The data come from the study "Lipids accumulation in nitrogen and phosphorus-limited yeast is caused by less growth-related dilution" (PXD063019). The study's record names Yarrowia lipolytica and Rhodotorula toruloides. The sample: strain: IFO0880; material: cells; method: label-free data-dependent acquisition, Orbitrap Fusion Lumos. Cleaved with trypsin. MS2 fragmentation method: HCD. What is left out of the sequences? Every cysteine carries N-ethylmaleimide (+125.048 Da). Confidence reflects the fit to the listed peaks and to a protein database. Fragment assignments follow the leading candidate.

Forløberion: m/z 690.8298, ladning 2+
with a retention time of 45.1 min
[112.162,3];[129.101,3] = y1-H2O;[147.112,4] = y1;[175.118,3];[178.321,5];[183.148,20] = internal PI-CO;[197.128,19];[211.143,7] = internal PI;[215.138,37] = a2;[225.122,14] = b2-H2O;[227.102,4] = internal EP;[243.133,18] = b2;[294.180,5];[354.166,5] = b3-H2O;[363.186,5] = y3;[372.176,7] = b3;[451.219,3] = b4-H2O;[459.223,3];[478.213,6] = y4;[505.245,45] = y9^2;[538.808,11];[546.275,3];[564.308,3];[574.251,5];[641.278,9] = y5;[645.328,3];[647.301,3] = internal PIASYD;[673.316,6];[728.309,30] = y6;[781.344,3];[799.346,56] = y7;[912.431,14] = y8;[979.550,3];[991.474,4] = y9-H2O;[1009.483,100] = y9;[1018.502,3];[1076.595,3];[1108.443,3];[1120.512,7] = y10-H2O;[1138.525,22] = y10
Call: EIEPIASYDTDK
ID confidence: 99%
Modified residues: none | Chemical formula: C60H93N13O24